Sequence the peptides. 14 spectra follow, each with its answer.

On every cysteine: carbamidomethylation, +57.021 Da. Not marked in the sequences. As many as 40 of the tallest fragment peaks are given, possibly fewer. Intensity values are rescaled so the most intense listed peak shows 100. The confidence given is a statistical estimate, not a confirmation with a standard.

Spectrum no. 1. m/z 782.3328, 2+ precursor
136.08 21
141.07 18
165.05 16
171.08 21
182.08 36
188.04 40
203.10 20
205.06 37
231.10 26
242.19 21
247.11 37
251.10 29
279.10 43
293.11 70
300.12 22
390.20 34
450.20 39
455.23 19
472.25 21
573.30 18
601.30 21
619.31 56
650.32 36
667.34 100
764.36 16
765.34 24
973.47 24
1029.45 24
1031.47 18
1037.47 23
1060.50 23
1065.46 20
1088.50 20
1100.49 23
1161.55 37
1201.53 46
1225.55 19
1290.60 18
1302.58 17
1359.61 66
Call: GM[+15.9949]GTTAERSSASTEY
Chance of being right: 99%
Elemental formula: C61H98N18O28S
Mass error: -0.5 ppm
Cleavages seen: 7 of 14
Protein: Probable pyruvate dehydrogenase E1 component subunit alpha, mitochondrial (pdha-1, P52899)
Annotation: 182.08 y1 +Y | 1029.45 y9 | 1100.49 y10 +A | 1201.53 y11 +T | 1302.58 y12 +T | 1359.61 y13 +G | 205.06 b2 +GM[+15.9949] | 1065.46 b11 | 293.11 y2-H2O | 141.07 b2-CH4SO | 1088.50 b12-CH4SO | 1037.47 a11 | 136.08 immonium Y

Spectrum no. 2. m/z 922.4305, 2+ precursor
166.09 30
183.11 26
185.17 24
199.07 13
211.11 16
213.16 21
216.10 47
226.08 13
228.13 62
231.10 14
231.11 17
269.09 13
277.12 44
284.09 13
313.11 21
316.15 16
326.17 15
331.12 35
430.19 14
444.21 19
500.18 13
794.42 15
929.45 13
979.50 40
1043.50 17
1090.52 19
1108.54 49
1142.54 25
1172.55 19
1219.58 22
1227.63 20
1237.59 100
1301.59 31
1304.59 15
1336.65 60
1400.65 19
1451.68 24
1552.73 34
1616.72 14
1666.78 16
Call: INTDVEENARIM[+15.9949]EFF
Chance of being right: 98%
Elemental formula: C80H122N20O28S
Mass error: +0.3 ppm
Cleavages seen: 8 of 14
Protein: Protein disulfide-isomerase 2 (pdi-2, Q17770)
Annotation: 166.09 y1 +F | 929.45 y7 | 1043.50 y8 +N | 1172.55 y9 +E | 1301.59 y10 +E | 1400.65 y11 +V | 1616.72 y13 +TD | 228.13 b2 +IN | 444.21 b4 +TD | 1142.54 b10 | 794.42 y6-CH4SO | 979.50 y8-CH4SO | 1108.54 y9-CH4SO | 1237.59 y10-CH4SO | 1336.65 y11-CH4SO | 1451.68 y12-CH4SO | 1552.73 y13-CH4SO | 211.11 b2-NH3 | 313.11 int. NTD-H2O | 316.15 int. TDV | 331.12 int. NTD | 430.19 int. NTDV

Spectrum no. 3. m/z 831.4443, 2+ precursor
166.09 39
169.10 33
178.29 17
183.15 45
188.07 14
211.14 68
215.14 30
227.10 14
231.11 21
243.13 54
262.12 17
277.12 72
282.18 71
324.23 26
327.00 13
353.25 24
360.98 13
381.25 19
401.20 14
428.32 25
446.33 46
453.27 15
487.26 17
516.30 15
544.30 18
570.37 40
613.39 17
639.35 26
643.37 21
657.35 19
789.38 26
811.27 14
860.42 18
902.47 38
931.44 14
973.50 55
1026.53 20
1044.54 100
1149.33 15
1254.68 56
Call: KVVDMSEIAAPIIEF
Chance of being right: 90%
Elemental formula: C76H124N16O23S
Mass error: -0.3 ppm
Cleavages seen: 6 of 14
Protein: Serum response factor-binding protein 1 (CELE_F18C12.3, G5EFM7)
Annotation: 166.09 y1 +F | 789.38 b7 | 902.47 b8 +I | 973.50 b9 +A | 487.26 b9^2 | 1044.54 b10 +A | 1254.68 b12 +PI | 277.12 y2-H2O | 211.14 b2-NH3 | 1026.53 b10-H2O | 169.10 int. AP | 215.14 int. EI-CO | 243.13 int. EI | 282.18 int. API | 324.23 int. PII | 401.20 int. SEIA | 453.27 int. PIIE

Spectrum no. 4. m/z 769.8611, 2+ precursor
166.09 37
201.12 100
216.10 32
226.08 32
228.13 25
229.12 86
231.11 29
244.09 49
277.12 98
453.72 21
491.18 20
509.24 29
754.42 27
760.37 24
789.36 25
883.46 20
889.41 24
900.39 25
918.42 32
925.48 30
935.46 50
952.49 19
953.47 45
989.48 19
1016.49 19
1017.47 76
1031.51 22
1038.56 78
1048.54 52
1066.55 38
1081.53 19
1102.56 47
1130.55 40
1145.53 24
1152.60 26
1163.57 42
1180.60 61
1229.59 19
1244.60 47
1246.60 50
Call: VEM[+15.9949]DIREQLNEF
Chance of being right: 99%
Elemental formula: C65H103N17O24S
Mass error: -0.4 ppm
Cleavages seen: 10 of 11
Annotation: 166.09 y1 +F | 935.46 y7 | 1048.54 y8 +I | 1163.57 y9 +D | 229.12 b2 +VE | 491.18 b4 +M[+15.9949]D | 760.37 b6 +IR | 889.41 b7 +E | 1017.47 b8 +Q | 509.24 b8^2 | 1130.55 b9 +L | 1244.60 b10 +N | 277.12 y2-H2O | 1031.51 y8-NH3 | 1246.60 y10-CH4SO | 953.47 b8-CH4SO | 1066.55 b9-CH4SO | 1180.60 b10-CH4SO | 201.12 a2 | 989.48 a8 | 1102.56 a9 | 216.10 int. NE-CO | 226.08 int. NE-H2O | 228.13 int. LN | 244.09 int. NE

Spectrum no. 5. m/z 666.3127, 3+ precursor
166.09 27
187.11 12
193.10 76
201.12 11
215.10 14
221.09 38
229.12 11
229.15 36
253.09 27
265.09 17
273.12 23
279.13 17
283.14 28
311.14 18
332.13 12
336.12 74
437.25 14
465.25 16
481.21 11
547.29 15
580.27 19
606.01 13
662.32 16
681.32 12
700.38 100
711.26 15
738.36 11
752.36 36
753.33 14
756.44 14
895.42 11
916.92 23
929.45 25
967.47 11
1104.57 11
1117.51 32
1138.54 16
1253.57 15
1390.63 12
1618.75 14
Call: VDIHDTVDKVHDEVDNF
Chance of being right: 90%
Elemental formula: C86H129N23O32
Mass error: -0.6 ppm
Cleavages seen: 7 of 16
Protein: Reticulon-like protein (ret-1, G5EDI2)
Annotation: 166.09 y1 +F | 215.10 b2 +VD | 465.25 b4 +IH | 580.27 b5 +D | 681.32 b6 +T | 895.42 b8 +VD | 752.36 b13^2 | 1104.57 b10-H2O | 187.11 a2 | 437.25 a4

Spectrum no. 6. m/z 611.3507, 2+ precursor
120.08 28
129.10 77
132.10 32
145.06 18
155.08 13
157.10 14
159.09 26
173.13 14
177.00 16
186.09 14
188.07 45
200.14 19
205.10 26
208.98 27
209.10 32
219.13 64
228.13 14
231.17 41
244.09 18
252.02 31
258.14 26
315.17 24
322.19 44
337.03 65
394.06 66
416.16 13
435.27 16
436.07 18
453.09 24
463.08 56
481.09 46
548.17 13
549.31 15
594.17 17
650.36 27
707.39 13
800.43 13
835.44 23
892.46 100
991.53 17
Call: AHILNTGQGVVL
Chance of being right: 99%
Elemental formula: C54H92N16O16
Mass error: -0.7 ppm
Cleavages seen: 10 of 11
Protein: NADH dehydrogenase [ubiquinone] 1 alpha subcomplex subunit 10, mitochondrial (nuo-4, Q21233)
Annotation: 132.10 y1 +L | 231.17 y2 +V | 209.10 b2 +AH | 322.19 b3 +I | 435.27 b4 +L | 549.31 b5 +N | 650.36 b6 +T | 707.39 b7 +G | 835.44 b8 +Q | 892.46 b9 +G | 991.53 b10 +V

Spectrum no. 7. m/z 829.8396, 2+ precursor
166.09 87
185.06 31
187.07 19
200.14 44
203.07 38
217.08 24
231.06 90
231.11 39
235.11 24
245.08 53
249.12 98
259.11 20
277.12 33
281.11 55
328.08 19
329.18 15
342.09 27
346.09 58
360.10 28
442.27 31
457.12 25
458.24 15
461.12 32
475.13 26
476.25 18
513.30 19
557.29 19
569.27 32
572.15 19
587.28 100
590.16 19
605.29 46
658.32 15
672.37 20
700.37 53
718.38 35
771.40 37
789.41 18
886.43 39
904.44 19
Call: EFAKELADEDDDDF
Chance of being right: 99%
Elemental formula: C71H99N15O31
Mass error: +0.9 ppm
Cleavages seen: 8 of 13
Protein: 26S proteasome non-ATPase regulatory subunit 3 (rpn-3, Q04908)
Annotation: 166.09 y1 +F | 281.11 y2 +D | 277.12 b2 +EF | 476.25 b4 +AK | 605.29 b5 +E | 718.38 b6 +L | 789.41 b7 +A | 904.44 b8 +D | 259.11 b2-H2O | 458.24 b4-H2O | 587.28 b5-H2O | 700.37 b6-H2O | 771.40 b7-H2O | 886.43 b8-H2O | 249.12 a2 | 187.07 int. AD | 200.14 int. AK | 203.07 int. DD-CO | 217.08 int. DE-CO | 231.06 int. DD | 245.08 int. DE | 329.18 int. AKE | 342.09 int. DED-H2O | 346.09 int. DDD | 360.10 int. DED | 442.27 int. AKEL | 461.12 int. DDDD | 475.13 int. DEDD

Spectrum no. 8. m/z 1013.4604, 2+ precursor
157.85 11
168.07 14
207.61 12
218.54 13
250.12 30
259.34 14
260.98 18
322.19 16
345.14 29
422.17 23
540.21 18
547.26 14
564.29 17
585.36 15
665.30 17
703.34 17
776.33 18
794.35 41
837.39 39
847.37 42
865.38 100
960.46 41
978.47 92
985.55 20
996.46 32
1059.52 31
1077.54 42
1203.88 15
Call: EAVDQNHAIVGSTTGSNYY
Chance of being right: 90%
Elemental formula: C86H128N24O33
Mass error: -0.6 ppm
Cleavages seen: 5 of 18
Protein: Probable 26S proteasome regulatory subunit 6B (rpt-3, P46502)
Annotation: 345.14 y2 +YY | 794.35 b7 | 865.38 b8 +A | 978.47 b9 +I | 1077.54 b10 +V | 776.33 b7-H2O | 847.37 b8-H2O | 960.46 b9-H2O | 1059.52 b10-H2O | 703.34 b14-H2O^2 | 837.39 a8 | 322.19 int. HAI | 422.17 int. GSNY

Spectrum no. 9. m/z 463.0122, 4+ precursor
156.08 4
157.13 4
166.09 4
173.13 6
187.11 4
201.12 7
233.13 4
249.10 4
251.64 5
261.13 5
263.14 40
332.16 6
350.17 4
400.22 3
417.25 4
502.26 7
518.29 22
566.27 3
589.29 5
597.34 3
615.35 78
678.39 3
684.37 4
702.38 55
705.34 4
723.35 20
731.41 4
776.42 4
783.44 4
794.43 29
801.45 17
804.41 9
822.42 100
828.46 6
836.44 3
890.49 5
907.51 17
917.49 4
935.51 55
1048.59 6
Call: KQHNGTGVIIVSPTREL
Chance of being right: 99%
Elemental formula: C80H137N25O25
Mass error: -1.1 ppm
Cleavages seen: 8 of 16
Protein: ATP-dependent RNA helicase (B0511.6, O61815)
Annotation: 417.25 y3 +REL | 518.29 y4 +T | 615.35 y5 +P | 702.38 y6 +S | 801.45 y7 +V | 723.35 b7 | 822.42 b8 +V | 935.51 b9 +I | 1048.59 b10 +I | 400.22 y3-NH3 | 597.34 y5-H2O | 684.37 y6-H2O | 783.44 y7-H2O | 705.34 b7-H2O | 804.41 b8-H2O | 917.49 b9-H2O | 794.43 a8 | 907.51 a9 | 187.11 int. VS

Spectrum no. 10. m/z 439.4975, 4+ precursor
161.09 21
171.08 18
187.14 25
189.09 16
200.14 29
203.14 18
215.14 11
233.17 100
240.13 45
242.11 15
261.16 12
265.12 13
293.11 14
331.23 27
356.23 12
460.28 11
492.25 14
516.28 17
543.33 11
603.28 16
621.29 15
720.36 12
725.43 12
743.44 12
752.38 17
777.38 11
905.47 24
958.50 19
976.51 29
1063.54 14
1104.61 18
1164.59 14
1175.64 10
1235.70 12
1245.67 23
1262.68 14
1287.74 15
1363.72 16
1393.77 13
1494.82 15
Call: FITSAKGAKVEYEKAL
Chance of being right: 90%
Elemental formula: C81H131N19O24
Mass error: -0.3 ppm
Cleavages seen: 7 of 15
Protein: Chaperonin homolog Hsp-60, mitochondrial (hsp-60, P50140)
Annotation: 203.14 y2 +AL | 331.23 y3 +K | 460.28 y4 +E | 752.38 y6 +EY | 1235.70 y11 | 1393.77 y13 +SA | 1494.82 y14 +T | 261.16 b2 +FI | 233.17 a2 | 356.23 int. GAKV | 492.25 int. YEKA

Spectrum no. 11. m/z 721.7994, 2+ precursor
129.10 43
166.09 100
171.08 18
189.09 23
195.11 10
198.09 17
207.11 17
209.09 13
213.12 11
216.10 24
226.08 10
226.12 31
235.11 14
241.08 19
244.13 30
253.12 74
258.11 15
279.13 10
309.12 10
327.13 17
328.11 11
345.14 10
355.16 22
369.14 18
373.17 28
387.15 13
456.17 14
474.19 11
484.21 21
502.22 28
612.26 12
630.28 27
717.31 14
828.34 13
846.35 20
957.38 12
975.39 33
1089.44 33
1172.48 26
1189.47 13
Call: DKEEQSEENTSF
Chance of being right: 99%
Elemental formula: C58H87N15O28
Mass error: -0.2 ppm
Cleavages seen: 10 of 11
Annotation: 166.09 y1 +F | 253.12 y2 +S | 244.13 b2 +DK | 373.17 b3 +E | 502.22 b4 +E | 630.28 b5 +Q | 717.31 b6 +S | 846.35 b7 +E | 975.39 b8 +E | 1089.44 b9 +N | 235.11 y2-H2O | 226.12 b2-H2O | 355.16 b3-H2O | 484.21 b4-H2O | 612.26 b5-H2O | 828.34 b7-H2O | 957.38 b8-H2O | 1172.48 b10-H2O | 171.08 int. TS-H2O | 189.09 int. TS | 198.09 int. QS-H2O | 216.10 int. QS | 258.11 int. EQ | 327.13 int. EQS-H2O | 345.14 int. EQS | 369.14 int. EEQ-H2O | 387.15 int. EEQ | 474.19 int. EEQS

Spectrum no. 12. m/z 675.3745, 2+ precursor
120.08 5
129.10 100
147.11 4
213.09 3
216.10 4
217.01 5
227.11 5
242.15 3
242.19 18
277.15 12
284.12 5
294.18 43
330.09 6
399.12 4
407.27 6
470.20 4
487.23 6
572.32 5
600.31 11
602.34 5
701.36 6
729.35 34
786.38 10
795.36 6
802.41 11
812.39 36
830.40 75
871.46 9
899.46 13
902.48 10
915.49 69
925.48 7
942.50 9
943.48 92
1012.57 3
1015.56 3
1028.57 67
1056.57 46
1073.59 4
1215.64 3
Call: SRENIETIIKF
Chance of being right: 99%
Elemental formula: C60H100N16O19
Mass error: -0.5 ppm
Cleavages seen: 6 of 10
Protein: alanine transaminase (C32F10.8, O01685)
Annotation: 294.18 y2 +KF | 407.27 y3 +I | 487.23 b4 | 600.31 b5 +I | 729.35 b6 +E | 830.40 b7 +T | 943.48 b8 +I | 1056.57 b9 +I | 277.15 y2-NH3 | 227.11 b2-NH3 | 470.20 b4-NH3 | 812.39 b7-H2O | 925.48 b8-H2O | 572.32 a5 | 701.36 a6 | 802.41 a7 | 915.49 a8 | 1028.57 a9 | 242.19 int. IK | 120.08 immonium F

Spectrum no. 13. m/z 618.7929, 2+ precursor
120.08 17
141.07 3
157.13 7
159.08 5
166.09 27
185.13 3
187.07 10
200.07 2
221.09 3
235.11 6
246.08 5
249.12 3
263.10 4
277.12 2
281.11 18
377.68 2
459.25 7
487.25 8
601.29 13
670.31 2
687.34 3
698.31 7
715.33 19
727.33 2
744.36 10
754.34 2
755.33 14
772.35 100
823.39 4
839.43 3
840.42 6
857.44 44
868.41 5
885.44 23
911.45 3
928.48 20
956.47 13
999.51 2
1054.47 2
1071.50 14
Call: RACVNNGIADF
Chance of being right: 99%
Elemental formula: C51H81N17O17S
Mass error: -0.4 ppm
Cleavages seen: 7 of 10
Protein: Acetyl-CoA hydrolase (acer-1, Q18599)
Annotation: 166.09 y1 +F | 281.11 y2 +D | 487.25 b4 | 601.29 b5 +N | 715.33 b6 +N | 772.35 b7 +G | 885.44 b8 +I | 956.47 b9 +A | 1071.50 b10 +D | 263.10 y2-H2O | 698.31 b6-NH3 | 754.34 b7-H2O | 755.33 b7-NH3 | 377.68 b7-H2O^2 | 868.41 b8-NH3 | 1054.47 b10-NH3 | 459.25 a4 | 687.34 a6 | 744.36 a7 | 857.44 a8 | 928.48 a9 | 157.13 int. IA-CO | 159.08 int. AD-CO | 185.13 int. IA | 187.07 int. AD | 120.08 immonium F

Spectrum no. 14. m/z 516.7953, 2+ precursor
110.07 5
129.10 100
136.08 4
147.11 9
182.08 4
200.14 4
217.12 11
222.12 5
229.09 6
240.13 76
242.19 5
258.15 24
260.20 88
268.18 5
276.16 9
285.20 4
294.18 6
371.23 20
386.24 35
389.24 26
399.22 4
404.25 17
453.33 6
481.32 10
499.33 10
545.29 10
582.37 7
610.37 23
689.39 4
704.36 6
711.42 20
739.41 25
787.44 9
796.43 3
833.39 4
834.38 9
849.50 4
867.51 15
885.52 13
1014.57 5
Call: RKPVEEKF
Chance of being right: 90%
Elemental formula: C47H77N13O13
Mass error: -0.3 ppm
Cleavages seen: 4 of 7
Protein: Probable methylcrotonoyl-CoA carboxylase beta chain, mitochondrial (mccc-2, P34385)
Annotation: 294.18 y2 +KF | 285.20 b2 +RK | 610.37 b5 +PVE | 739.41 b6 +E | 867.51 b7 +K | 268.18 b2-NH3 | 849.50 b7-H2O | 582.37 a5 | 711.42 a6

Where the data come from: Sample organism: Caenorhabditis elegans. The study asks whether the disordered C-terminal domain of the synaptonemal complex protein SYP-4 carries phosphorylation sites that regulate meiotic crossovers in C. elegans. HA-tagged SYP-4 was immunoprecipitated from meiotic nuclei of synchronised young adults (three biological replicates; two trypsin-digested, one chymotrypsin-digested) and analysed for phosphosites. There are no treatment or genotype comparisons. Cleavage enzyme: chymotrypsin.